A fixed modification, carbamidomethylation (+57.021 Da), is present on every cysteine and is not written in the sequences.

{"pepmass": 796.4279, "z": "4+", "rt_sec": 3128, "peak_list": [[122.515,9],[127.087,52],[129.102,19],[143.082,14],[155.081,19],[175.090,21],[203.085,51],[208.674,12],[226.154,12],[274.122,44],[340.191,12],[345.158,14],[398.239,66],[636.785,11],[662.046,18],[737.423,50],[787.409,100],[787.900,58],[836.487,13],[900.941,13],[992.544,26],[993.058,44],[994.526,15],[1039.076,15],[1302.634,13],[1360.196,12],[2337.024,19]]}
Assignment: AMAAAAQDKGQVGPGAGPLELEGVKVPLEPGPK - low
Marked peaks: y4 398.239, y7 +PLE 737.423, y8 +V 836.487, y20³⁺ 662.046, b2 +AM 203.085, b3 +A 274.122, b4 +A 345.158, y1-H2O 129.102, y2-H2O 226.154, a2 175.090, int. GP-CO 127.087, int. AA 143.082, int. GP 155.081

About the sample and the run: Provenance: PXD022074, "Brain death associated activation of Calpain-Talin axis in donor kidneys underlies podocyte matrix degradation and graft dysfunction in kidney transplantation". Sample source (organism): Homo sapiens. Recorded for this sample: run type: fraction series; material: kidney cortex biopsy, pooled; fraction: gel slice 07. Proteins were subjected to digestion with trypsin. MS/MS acquired on Q Exactive HF.